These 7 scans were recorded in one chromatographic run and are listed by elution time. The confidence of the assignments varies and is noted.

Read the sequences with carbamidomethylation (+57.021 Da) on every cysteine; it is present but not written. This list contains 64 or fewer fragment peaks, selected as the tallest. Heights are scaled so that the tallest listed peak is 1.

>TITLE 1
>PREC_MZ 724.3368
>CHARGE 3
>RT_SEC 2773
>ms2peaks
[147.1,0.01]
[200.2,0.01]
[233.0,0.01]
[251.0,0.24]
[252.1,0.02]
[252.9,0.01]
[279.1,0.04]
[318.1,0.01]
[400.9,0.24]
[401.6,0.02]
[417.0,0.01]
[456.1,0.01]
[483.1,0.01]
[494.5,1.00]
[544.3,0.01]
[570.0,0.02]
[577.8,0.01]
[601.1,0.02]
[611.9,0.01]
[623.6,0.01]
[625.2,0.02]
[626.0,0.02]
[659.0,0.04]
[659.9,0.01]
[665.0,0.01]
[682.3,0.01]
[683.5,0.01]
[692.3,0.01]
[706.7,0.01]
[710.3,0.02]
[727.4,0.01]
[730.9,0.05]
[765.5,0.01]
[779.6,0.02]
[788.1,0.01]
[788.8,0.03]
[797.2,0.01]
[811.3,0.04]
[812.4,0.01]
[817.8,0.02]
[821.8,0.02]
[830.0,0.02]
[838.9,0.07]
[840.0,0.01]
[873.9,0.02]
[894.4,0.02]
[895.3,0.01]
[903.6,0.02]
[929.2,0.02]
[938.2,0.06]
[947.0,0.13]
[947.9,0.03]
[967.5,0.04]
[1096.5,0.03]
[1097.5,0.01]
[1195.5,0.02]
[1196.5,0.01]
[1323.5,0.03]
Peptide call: DYSETN(+0.98)HQVEGVEEGHVIK
Certainty: weak
Lower-ranked matches: DYSETNHQ(+0.98)VEGVEEGHVIK (very weak)
These differ only in where the modification sits.
Organism: Filifactor alocis
Peak assignments for the first candidate:
- a2, 251.0
- y17(2+), 947.0
- y15(2+), 838.9
- y13(2+), 730.9
- y7, 811.3
- y9, 967.5
- b2, 279.1
- y12, 1323.5
- y10, 1096.5
- y14(2+), 788.8
- y16(2+), 903.6
- y7 M+1, 812.4
- y10 M+1, 1097.5

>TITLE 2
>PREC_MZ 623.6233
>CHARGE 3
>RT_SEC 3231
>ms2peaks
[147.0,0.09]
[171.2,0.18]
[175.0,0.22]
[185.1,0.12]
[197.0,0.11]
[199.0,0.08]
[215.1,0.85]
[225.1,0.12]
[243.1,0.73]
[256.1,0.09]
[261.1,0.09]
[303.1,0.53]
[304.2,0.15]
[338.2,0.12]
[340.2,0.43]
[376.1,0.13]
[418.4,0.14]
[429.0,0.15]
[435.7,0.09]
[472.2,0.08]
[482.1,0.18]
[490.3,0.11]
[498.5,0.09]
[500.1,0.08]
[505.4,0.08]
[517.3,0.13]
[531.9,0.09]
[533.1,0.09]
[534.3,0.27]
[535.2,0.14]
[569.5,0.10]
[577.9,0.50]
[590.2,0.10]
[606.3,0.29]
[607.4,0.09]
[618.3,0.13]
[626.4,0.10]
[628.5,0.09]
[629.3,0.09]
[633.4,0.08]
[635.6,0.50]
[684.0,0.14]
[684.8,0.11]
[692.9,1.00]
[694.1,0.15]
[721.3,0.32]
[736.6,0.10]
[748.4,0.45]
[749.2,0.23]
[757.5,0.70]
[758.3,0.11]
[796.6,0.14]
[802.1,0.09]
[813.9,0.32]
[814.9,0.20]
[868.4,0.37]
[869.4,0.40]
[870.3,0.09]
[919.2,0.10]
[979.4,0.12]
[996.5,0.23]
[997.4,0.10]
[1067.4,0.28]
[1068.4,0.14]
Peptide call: ELLEDN(+0.98)SAQFDTSDKR
Certainty: strong
Modified residues: deamidation on N6
Organism: Filifactor alocis
Peak assignments:
- y12(2+), 692.9
- a2, 215.1
- b2, 243.1
- y13(2+), 757.5
- y2, 303.1
- y10(2+), 577.9
- y11(2+), 635.6
- y13-18(2+), 748.4
- y7, 868.4
- y14(2+), 813.9
- y6, 721.3
- y5, 606.3
- y9, 1067.4
- y9(2+), 534.3
- y8, 996.5
- y1, 175.0
- y9 M+1, 1068.4
- y8-17, 979.4
- b3-18, 338.2
- b2-18, 225.1
- y8 M+1, 997.4
- y5 M+1, 607.4

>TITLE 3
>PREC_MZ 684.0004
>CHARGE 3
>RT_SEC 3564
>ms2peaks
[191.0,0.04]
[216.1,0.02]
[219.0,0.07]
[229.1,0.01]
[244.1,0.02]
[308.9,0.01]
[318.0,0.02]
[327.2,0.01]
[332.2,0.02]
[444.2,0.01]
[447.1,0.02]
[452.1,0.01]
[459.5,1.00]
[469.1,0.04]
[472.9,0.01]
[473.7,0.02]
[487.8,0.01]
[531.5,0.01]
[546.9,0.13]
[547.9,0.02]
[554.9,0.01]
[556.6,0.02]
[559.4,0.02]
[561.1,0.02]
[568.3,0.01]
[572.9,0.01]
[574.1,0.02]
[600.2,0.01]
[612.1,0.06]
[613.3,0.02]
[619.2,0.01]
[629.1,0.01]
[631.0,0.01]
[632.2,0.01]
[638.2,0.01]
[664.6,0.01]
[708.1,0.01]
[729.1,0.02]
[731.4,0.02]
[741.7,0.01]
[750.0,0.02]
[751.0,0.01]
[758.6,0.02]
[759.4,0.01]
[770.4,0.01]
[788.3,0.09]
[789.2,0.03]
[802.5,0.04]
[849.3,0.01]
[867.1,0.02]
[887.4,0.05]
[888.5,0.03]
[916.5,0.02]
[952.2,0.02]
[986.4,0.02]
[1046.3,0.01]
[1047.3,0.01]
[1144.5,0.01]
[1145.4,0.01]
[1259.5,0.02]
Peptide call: FAVESQEN(+0.98)GTVVGYVHGAGK
Certainty: strong
Modified residues: deamidation on N8
Organism: Filifactor alocis
Peak assignments:
- y8, 788.3
- b2, 219.0
- y9, 887.4
- y16(2+), 802.5
- a2, 191.0
- y5, 469.1
- y8 M+1, 789.2
- y13, 1259.5
- y4, 332.2
- y10, 986.4

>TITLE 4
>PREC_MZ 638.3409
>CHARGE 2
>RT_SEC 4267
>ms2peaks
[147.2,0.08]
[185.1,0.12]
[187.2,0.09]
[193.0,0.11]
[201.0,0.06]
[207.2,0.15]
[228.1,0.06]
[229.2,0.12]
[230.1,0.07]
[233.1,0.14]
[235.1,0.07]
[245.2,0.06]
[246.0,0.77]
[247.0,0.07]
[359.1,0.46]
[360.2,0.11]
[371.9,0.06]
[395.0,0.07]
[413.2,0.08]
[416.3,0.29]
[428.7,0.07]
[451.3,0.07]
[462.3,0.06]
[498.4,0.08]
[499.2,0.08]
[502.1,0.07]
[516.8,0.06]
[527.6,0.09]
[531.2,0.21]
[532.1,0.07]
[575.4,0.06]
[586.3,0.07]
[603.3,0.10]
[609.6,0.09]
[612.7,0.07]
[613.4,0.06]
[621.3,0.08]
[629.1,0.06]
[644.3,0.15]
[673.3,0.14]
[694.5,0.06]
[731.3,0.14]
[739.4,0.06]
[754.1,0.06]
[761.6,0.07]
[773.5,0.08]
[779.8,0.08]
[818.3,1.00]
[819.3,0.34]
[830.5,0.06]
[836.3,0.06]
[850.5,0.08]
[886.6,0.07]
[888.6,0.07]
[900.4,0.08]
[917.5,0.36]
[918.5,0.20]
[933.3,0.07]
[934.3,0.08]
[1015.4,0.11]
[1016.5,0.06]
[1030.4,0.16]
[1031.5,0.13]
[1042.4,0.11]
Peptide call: no confident match

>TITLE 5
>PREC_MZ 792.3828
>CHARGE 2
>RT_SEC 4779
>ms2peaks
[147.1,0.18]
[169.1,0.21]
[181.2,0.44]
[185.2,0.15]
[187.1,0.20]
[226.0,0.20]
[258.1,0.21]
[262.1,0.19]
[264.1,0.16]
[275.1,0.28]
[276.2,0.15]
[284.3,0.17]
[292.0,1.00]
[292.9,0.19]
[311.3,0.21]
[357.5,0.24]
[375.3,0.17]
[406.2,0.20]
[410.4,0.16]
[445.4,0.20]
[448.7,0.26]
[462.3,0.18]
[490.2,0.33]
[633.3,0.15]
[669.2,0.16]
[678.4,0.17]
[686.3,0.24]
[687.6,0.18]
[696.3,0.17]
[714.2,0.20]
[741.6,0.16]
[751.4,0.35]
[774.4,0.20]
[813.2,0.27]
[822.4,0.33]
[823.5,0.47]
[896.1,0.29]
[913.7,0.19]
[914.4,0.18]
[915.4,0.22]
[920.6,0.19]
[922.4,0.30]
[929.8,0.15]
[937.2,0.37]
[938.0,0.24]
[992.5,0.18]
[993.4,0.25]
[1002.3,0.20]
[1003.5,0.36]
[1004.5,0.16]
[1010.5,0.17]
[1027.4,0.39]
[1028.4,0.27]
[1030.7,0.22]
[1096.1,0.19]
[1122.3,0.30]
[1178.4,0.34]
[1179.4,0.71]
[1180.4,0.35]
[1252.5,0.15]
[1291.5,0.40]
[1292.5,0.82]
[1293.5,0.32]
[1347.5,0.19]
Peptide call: YQLGEAVAFDN(+0.98)IDK
Certainty: strong
Modified residues: deamidation on N11
Organism: Filifactor alocis
Peak assignments:
- b2, 292.0
- y12, 1292.5
- y11, 1179.4
- y11 M+1, 1180.4
- y4, 490.2
- y12 M+1, 1293.5
- y8, 922.4
- y10, 1122.3
- b2-17, 275.1
- y9, 993.4
- y2, 262.1
- y1, 147.1
- b4, 462.3
- y3, 375.3
- a2, 264.1

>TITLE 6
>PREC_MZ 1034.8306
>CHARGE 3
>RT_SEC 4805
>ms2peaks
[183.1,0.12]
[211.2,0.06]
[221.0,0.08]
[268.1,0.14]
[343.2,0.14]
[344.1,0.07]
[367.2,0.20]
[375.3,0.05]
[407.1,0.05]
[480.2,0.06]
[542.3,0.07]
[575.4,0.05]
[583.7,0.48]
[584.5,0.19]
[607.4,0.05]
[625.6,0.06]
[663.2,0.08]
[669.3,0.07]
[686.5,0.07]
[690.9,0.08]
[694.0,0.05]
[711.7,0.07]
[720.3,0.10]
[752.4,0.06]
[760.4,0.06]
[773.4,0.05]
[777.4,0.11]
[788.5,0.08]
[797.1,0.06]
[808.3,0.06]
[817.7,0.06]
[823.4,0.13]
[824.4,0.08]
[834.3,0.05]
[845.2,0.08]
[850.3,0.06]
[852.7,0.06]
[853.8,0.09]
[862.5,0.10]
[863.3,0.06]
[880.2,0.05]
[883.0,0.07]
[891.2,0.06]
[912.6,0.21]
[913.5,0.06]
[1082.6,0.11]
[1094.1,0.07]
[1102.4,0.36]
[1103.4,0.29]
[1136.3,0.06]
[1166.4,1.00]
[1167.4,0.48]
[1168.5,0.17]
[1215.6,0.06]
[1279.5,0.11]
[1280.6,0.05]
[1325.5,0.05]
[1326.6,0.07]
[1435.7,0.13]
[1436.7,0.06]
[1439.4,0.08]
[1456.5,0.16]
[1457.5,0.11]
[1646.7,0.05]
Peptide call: GYVSSEDNKTEDMPIGVIPM(+15.99)DSIYTPVK with an M+1 precursor
Certainty: strong
Modified residues: oxidation on M20
Organism: Filifactor alocis
Peak assignments:
- y10, 1166.4
- y10(2+), 583.7
- y10 M+1, 1167.4
- b13, 1456.5
- y3, 343.2
- y13, 1435.7
- y15(2+), 823.4
- b14(2+), 777.4
- b13 M+1, 1457.5
- y11, 1279.5
- b16(2+), 862.5
- y6, 720.3
- b16-17(2+) or b16-18(2+), 853.8
- b12(2+), 663.2
- b13-17, 1439.4
- b2, 221.0
- y13 M+1, 1436.7
- y5, 607.4
- y11 M+1, 1280.6
- b12, 1325.5
- b4, 407.1

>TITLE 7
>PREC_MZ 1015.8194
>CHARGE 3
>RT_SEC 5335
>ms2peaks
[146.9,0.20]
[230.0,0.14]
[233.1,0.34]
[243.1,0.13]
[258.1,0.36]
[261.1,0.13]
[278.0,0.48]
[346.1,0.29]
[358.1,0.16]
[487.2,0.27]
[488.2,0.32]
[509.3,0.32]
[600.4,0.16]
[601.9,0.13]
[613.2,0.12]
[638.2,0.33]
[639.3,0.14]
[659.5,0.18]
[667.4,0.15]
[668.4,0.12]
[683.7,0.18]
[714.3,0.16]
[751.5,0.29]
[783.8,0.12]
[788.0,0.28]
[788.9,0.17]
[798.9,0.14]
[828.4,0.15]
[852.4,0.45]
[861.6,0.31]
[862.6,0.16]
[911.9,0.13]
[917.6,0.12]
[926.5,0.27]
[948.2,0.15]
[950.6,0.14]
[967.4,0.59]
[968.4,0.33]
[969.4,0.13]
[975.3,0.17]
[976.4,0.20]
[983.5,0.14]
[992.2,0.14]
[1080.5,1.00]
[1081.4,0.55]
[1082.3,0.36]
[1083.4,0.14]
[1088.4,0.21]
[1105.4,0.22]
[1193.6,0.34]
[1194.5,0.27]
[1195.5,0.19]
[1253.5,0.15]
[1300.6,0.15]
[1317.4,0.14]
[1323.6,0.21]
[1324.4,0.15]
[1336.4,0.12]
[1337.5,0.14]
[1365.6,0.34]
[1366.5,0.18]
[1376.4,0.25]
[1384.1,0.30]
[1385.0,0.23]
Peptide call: YNPASSRAEEFIN(+0.98)DQEILDTIEYAQK
Certainty: very weak
Lower-ranked matches: YNPASSRAEEFINDQ(+0.98)EILDTIEYAQK (very weak); YNPASSRAEEFINDQEILDTIEYAQK with an M+1 precursor (very weak)
Peak assignments for the first candidate:
- y9, 1080.5
- y8, 967.4
- y9 M+1, 1081.4
- b2, 278.0
- y7, 852.4
- y2-17, 258.1
- b12, 1365.6
- y10, 1193.6
- y8 M+1, 968.4
- y5, 638.2
- y4, 509.3
- y6, 751.5
- y3, 346.1
- y10 M+1, 1194.5
- b10, 1105.4
- b10-17 or b19-18(2+), 1088.4
- b9, 976.4
- y1, 146.9
- b12 M+1, 1366.5
- b12(2+), 683.7
- b3-17, 358.1
- y22(2+), 1300.6
- y5 M+1, 639.3
- b17(2+), 983.5
- y23(2+), 1336.4
- y13(2+), 783.8

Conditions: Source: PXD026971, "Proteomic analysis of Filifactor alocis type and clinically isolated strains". Origin (species): Filifactor alocis. The study compares the whole proteomes of a Filifactor alocis reference strain and nine clinical oral isolates by label-free quantification, in triplicate cultures per strain. Strains carrying the RTX toxin gene ftxA are compared with strains lacking it. Sample details: material: cells; medium: fastidious anaerobe agar; time: 3 days; extract: tryptic digest (PreOmics iST). Digest: trypsin. Instrument used: Orbitrap Fusion. Fragmentation used: HCD. Low-resolution MS/MS; allow 0.5 m/z on fragment masses.